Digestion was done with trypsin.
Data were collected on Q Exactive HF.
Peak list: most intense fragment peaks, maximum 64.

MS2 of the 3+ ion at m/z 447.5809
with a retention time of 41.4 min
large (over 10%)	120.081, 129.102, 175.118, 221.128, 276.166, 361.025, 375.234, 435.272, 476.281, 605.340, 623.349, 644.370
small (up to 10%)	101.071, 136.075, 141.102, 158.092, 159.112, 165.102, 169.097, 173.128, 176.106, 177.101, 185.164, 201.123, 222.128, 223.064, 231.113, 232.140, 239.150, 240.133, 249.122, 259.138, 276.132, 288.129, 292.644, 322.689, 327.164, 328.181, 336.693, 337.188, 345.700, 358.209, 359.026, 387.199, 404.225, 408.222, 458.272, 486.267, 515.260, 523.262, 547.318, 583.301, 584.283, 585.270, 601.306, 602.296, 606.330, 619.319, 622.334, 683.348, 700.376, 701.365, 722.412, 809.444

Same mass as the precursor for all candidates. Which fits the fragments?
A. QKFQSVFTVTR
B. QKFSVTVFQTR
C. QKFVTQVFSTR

A fits best. b and y ions matched: 9 for A, 3 for B and 3 for C.

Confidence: 99%
Assignments: y1 175.118, y2 276.166, y3 375.234, y4 476.281, y5 623.349, y6 722.412, y7 809.444, b3 404.225, b5 619.319, y1-17 158.092, y2-17 259.138, y3-17 358.209, y4-18 458.272, y5-18 605.340, b2-18 239.150, b2-17 240.133, b2-18^2+ 120.081, b3-17 387.199, b4-17 515.260, b5-18 601.306, b5-17 602.296, b6-18 700.376, b6-17 701.365, a1 101.071, int TV-28 173.128, int TV 201.123, int FT-28 221.128, int FT-18 231.113, int FT 249.122, int FQ 276.132